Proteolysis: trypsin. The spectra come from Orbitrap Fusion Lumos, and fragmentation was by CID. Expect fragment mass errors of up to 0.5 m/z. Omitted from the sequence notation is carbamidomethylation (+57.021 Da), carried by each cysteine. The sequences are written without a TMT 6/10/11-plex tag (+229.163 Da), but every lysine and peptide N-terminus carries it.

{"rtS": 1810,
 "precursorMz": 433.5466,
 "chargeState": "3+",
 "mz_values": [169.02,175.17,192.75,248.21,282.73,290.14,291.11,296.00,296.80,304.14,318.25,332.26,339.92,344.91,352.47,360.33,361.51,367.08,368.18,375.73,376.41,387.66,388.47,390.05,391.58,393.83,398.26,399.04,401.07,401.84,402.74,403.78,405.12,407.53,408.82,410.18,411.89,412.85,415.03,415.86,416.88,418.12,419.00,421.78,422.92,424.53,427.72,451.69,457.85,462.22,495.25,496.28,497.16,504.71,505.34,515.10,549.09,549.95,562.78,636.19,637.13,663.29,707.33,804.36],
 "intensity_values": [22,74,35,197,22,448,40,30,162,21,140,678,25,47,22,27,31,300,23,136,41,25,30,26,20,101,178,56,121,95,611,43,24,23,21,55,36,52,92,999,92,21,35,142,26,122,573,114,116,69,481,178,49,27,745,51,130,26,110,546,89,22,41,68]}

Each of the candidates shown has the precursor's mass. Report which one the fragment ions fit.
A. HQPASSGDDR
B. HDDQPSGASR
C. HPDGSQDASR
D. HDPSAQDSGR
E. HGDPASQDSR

Which one? A, HQPASSGDDR.

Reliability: firm
Ions assigned: 505.34 b8++, 332.26 b4++, 402.74 y8++, 427.72 prec-H2O+++, 636.19 y6, 495.25 b2, 290.14 y2, 367.08 b1, 248.21 b2++, 496.28 b2 13C, 296.80 b3++, 375.73 b5++, 549.09 y5, 457.85 y9-H2O++, 562.78 b9++, 393.83 y8-H2O++, 637.13 y6 13C, 175.17 y1, 462.22 y4, 804.36 y8, 707.33 y7, 549.95 y5 13C, 405.12 y3, 368.18 b1 13C, 663.29 b4